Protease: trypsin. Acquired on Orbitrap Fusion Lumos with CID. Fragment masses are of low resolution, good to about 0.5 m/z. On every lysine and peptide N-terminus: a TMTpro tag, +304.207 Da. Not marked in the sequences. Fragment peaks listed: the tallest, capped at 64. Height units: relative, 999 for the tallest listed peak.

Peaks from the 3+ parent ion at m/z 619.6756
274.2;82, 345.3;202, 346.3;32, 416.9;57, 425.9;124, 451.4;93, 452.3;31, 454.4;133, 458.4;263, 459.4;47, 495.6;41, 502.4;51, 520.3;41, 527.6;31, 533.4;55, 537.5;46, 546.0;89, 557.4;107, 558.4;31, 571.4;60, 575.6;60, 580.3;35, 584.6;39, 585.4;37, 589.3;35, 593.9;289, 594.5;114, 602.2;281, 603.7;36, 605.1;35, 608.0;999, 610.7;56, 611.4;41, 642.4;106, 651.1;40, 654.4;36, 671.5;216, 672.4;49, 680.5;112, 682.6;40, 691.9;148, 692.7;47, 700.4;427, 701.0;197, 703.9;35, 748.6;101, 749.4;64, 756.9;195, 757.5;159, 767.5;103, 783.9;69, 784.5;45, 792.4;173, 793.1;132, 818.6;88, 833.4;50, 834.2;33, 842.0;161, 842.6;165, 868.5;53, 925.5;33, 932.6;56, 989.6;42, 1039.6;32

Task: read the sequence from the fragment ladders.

The neutral mass of the precursor (m/z 619.6756, 3+) is 1856.005 Da.

For the y series, read from the C-terminus and start from water plus a proton (19.018):
y2 274.2: +255.2 = a gap (could be R + V, in either order)
y3 345.3: +71.1 = A
y4 458.4: +113.1 = L/I
y5 557.4: +99.0 = V
y6 671.5: +114.1 = N
y7 818.6: +147.1 = F
y8 932.6: +114.0 = N
y9 989.6: +57.0 = G
Remaining mass between the last y ion and MH+: 867.4 = a gap (could be K(+304.21) + M, after taking off the terminal +304.21, in either order)

The b series goes from the N-terminus, and its starting value is a proton (1.007):
b2 533.4: +532.4 = a gap (could be D + L/I, or E + V, or M + P, or N + N, after taking off the terminal +304.21, in either order)
b3 680.5: +147.1 = F
b4 767.5: +87.0 = S
b5 868.5: +101.0 = T
b6 925.5: +57.0 = G
b7 1039.6: +114.1 = N

Sequence with mass gaps: [532.4]FSTGNFNVLA[255.2]. L stands for leucine or isoleucine, which have the same mass.

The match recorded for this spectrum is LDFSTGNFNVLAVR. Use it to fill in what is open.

532.4 Da is [TMTpro]-LD, whose residues add up to 532.318.
255.2 Da is VR, whose residues add up to 255.170.
Whole peptide: calculated 1856.012 Da, measured 1856.005.

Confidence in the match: firm
Assigned peaks:
274.2,y2
345.3,y3
458.4,y4
459.4,y4 isotope
495.6,y9++
520.3,b7++
533.4,b2
546.0,y10++
557.4,y5
558.4,y5 isotope
589.3,y11++
593.9,b8++
651.1,b9++
671.5,y6
672.4,y6 isotope
680.5,b3
700.4,b10++
756.9,b11++
767.5,b4
792.4,b12++
818.6,y7
842.0,b13++
868.5,b5
925.5,b6
932.6,y8
989.6,y9
1039.6,b7